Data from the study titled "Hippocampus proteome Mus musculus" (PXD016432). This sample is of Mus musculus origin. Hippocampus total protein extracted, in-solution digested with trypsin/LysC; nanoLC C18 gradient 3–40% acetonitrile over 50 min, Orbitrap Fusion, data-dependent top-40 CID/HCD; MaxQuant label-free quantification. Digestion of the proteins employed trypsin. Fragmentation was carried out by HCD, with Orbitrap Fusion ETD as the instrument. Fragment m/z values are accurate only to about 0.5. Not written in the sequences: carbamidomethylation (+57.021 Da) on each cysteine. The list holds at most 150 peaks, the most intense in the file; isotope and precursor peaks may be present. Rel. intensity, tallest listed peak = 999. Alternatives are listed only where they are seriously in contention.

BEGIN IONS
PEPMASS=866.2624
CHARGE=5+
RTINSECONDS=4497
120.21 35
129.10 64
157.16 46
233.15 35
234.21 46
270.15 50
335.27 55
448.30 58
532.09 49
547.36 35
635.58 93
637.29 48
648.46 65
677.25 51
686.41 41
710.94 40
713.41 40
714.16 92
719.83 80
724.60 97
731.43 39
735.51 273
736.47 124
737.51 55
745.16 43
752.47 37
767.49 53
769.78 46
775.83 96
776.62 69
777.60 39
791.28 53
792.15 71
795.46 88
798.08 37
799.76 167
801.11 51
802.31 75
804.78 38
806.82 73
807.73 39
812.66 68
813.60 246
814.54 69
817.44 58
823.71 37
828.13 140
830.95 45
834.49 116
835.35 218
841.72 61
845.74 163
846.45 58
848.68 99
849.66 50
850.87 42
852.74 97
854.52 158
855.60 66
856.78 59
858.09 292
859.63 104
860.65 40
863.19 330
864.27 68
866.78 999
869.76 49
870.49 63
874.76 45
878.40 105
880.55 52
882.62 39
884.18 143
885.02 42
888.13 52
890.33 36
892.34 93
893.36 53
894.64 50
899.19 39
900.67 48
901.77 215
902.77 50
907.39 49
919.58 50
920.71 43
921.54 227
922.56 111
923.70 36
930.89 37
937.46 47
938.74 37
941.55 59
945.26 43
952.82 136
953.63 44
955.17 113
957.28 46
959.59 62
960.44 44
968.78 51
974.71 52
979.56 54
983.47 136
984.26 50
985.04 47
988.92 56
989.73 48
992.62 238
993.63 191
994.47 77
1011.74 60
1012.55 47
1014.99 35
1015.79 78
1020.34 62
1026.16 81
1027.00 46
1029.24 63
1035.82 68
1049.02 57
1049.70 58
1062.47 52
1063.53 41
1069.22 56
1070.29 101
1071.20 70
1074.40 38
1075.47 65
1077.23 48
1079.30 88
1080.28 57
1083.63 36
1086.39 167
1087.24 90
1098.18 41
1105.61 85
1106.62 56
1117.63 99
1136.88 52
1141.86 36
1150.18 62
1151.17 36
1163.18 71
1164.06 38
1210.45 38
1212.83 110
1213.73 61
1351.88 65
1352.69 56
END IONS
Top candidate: (carb)-LLSHCLLVTLASHHPADFTPAVHASLDKFLASVSTVLTSK (confidence 0.30); else (carb)-LLSHCLLVTLASHHPADFTPAVHASLDKFIASVSTVLTSK (confidence 0.30)
What each peak is (first sequence): y2 +SK (234.21); y3 +T (335.27); y4 +L (448.30); y5 +V (547.36); y6 +T (648.46); y7 +S (735.51); y8 +V (834.49); y9 +S (921.54); y10 +A (992.62); y11 +L (1105.61); y17^2 (884.18); y18^2 +H (952.82); y21^2 +PAV (1086.39); y22^2 +T (1136.88); y23^2 +F (1210.45); y24^3 +D (845.74); y26^3 +PA (901.77); b1 +(carb)-L (157.16); b2 +L (270.15); b6 (767.49); b7 +L (880.55); b8 +V (979.56); b13^2 (745.16); b14^2 +H (813.60); b17^2 +PAD (955.17); b19^2 +FT (1079.30); b21^2 +PA (1163.18); b22^2 +V (1212.83); b23^3 +H (854.52); b24^3 +A (878.40); b27^3 +SLD (983.47); y16^2 or b23-H2O^3 (848.68); Imm-F (120.21); y7 13C (736.47); y9 13C (922.56); y10 13C (993.63); y11 13C (1106.62)